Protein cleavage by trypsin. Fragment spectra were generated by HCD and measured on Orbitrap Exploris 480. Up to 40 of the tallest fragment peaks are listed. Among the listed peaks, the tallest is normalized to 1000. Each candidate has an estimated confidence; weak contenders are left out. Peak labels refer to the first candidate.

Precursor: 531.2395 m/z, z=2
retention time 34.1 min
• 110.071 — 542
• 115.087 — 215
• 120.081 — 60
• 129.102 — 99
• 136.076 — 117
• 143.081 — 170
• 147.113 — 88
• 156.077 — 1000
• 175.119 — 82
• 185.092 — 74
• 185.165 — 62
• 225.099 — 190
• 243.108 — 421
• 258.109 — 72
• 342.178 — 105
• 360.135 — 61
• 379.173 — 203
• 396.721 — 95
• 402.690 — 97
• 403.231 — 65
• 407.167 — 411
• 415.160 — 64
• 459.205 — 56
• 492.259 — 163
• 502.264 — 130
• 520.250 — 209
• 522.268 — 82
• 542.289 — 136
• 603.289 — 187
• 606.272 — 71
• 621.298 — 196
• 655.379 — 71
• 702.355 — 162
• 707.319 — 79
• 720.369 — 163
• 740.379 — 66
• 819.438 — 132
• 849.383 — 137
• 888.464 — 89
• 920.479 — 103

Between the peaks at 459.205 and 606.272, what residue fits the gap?
Gap: 147.067 | Match: phenylalanine (F) | Residue mass: 147.068

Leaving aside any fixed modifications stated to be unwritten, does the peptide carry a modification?
Yes. To be listed: oxidation on M8.

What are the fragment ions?
156.077 [y1 +H]; 360.135 [y3 +M(ox)G]; 459.205 [y4 +V]; 606.272 [y5 +F]; 707.319 [y6 +T]; 402.690 [y7²⁺ +P]; 143.081 [b2 +AA]; 258.109 [b3 +D]; 849.383 [b8]; 740.379 [y7-CH4SO]; 115.087 [a2]; 110.071 [immonium H]; 120.081 [immonium F]

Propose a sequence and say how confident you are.
AADPTFVM(ox)GH (confidence 99%)

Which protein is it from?
Tetratricopeptide repeat protein 38 (TTC38, Q5R3I4), residues 59 to 68.